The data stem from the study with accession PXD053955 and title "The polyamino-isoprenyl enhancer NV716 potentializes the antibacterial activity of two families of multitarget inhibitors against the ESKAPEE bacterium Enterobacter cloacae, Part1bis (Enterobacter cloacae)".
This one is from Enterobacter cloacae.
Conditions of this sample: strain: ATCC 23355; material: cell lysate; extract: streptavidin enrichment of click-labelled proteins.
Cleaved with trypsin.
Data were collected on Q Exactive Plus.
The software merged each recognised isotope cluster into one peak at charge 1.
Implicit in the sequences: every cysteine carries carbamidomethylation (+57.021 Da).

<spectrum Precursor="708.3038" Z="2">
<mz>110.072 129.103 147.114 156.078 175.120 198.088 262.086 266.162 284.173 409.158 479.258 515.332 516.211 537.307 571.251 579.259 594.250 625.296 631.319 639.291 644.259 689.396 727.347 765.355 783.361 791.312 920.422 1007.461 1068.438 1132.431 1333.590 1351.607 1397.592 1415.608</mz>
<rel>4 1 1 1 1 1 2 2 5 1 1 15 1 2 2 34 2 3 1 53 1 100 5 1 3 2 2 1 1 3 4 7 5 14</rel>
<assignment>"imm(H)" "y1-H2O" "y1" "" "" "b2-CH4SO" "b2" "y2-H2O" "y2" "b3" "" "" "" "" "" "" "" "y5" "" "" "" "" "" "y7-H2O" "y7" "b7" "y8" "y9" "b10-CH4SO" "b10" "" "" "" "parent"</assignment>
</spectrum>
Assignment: M[Oxidation]NFSHGTPEDHK
Estimated probability: 90%
Alternative assignments: none in contention
Modifications: oxidation on M1 | Bond coverage: 7 of 11 | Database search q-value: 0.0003 | Precursor neutral mass: 1414.593 Da | Residues the ladder does not order: M1-N2, G6-T7, P8-D10